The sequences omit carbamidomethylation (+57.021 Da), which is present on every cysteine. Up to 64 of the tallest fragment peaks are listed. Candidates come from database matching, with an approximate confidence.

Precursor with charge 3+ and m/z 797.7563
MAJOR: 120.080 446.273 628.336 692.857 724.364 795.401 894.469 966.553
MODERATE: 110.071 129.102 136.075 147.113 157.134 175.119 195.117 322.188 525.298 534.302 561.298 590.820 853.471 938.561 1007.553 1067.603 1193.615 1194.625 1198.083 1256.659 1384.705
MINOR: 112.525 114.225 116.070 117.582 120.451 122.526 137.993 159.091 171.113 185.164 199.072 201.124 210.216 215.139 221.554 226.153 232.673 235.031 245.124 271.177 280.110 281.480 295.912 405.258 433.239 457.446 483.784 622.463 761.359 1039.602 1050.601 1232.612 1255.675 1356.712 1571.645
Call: AIHLRDFITMGELVAYDAISR
Conf.: 99%
Modified residues: none
Chemical formula: C107H171N29O31S
Theoretical neutral mass: 2390.2417 Da
Matched intensity: 75%
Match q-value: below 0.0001
From protein: succinate dehydrogenase (sdhA, A0A0S3UKA6)
Species: Prevotella intermedia
Precursor neutral mass: 2390.247 Da
Marked peaks: Imm-H at 110.071; Imm-F at 120.080; Imm-Y at 136.075; a2 at 157.134; internal VA at 171.113; y1 at 175.119; internal IS at 201.124; internal IT at 215.139; y2-NH3 at 245.124; b3 at 322.188; y4 at 446.273; b8++ at 483.784; b9-H2O++ at 525.298; b9++ at 534.302; y5 at 561.298; b10-H2O++ at 590.820; b11++ at 628.336; b12++ at 692.857; y6 at 724.364; y7 at 795.401; b7 at 853.471; y8 at 894.469; a8 at 938.561; b8 at 966.553; y9 at 1007.553; a9 at 1039.602; b9 at 1067.603; y11 at 1193.615; y11 M+1 at 1194.625; b11 at 1255.675; a12 at 1356.712; b12 at 1384.705

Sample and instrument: Organism: Prevotella intermedia ATCC 25611 = DSM 20706. The sample: strain: ATCC 25611; medium: brain-heart infusion and tryptic soy broth with hemin, vitamin K and cysteine; time: 24 h growth. The protein sample was treated with trypsin for digestion. What were the spectra measured on? Orbitrap Fusion Lumos.